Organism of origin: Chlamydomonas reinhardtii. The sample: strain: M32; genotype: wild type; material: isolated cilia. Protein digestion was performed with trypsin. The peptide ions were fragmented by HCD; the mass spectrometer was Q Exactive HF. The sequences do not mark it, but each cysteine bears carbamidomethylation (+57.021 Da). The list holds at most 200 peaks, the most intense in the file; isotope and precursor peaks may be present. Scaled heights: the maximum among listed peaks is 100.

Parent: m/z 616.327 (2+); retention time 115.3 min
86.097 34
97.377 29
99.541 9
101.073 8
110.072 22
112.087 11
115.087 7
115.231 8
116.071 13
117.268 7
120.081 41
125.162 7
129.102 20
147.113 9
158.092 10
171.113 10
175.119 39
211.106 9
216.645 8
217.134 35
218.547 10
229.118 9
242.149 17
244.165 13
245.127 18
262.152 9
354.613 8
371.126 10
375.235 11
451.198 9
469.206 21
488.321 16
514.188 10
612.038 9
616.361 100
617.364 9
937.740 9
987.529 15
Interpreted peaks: 86.10 is Imm-L/I, 101.07 is Imm-Q, 112.09 is Imm-R-NH3, 120.08 is Imm-F, 158.09 is y1-NH3, 175.12 is y1, 217.13 is a2, 245.13 is b2, 262.15 is y2, 375.24 is y3, 488.32 is y4, 987.53 is y8
First choice: PFNQQEILSR
Confidence: confident, 99%
Calculated monoisotopic mass: 1230.6357 Da
Protein: Uncharacterized protein (CHLRE_07g325751v5, A0A2K3DJH0)
Position in protein: 94-103
Taxon: Chlamydomonas reinhardtii
Measured neutral mass: 1230.639 Da
Stretches of unproven order: P1-F2, N3-E6